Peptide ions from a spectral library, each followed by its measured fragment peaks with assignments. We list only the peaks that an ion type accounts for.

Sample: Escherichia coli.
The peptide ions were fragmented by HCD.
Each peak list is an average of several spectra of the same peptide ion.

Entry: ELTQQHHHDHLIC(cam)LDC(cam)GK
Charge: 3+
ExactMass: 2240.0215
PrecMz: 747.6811
#mass, Abundance, assignment
364.164, 100, y3
215.139, 97, a2
865.390, 73, y7
752.306, 69, y6
978.474, 35, y8
632.286, 34, b10 2+
204.134, 32, y2
623.279, 32, b10-H2O 2+
479.192, 31, y4
243.134, 30, b2
1115.533, 26, y9
741.676, 25, p-H2O 3+
999.953, 24, y16 2+
592.275, 23, y5
752.843, 22, y12 2+
275.125, 21, int. HH
230.113, 18, int. TQ
326.171, 18, b3-H2O
684.313, 17, y11 2+
679.820, 17, b11-H2O 2+
821.372, 17, y13 2+
1108.492, 17, b9-H2O
876.891, 16, y14-NH3 2+
1126.501, 16, b9
558.270, 16, y9 2+
666.970, 14, y16 3+
225.123, 14, b2-H2O
688.826, 14, b11 2+
719.349, 14, b6-H2O
1367.618, 14, y11
874.417, 13, b7
930.432, 13, b15-H2O 2+
1230.561, 13, y10
554.749, 12, b9-H2O 2+
940.923, 11, y15-NH3 2+
251.150, 11, int. HL
186.124, 10, y2-H2O
876.398, 9, y14-H2O 2+
347.138, 9, y3-NH3
856.406, 9, b7-H2O
939.441, 8, b15 2+
745.371, 8, b12 2+
563.755, 8, b9 2+
//
Match probability: 0.99

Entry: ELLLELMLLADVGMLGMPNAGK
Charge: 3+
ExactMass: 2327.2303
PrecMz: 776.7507
#mass, Abundance, assignment
486.270, 100, y5
674.333, 75, y7
243.135, 35, b2
975.481, 35, y10
787.418, 30, y8
215.140, 28, a2
955.558, 26, b8
842.474, 26, b7
617.312, 19, y6
300.157, 17, int. LAD
918.458, 13, y9
283.142, 13, int. PNA
275.173, 13, y3
469.244, 12, y5-NH3
711.437, 12, b6
1068.646, 12, b9
598.354, 12, b5
693.424, 11, b6-H2O
824.469, 11, b7-H2O
//
Match probability: 0.99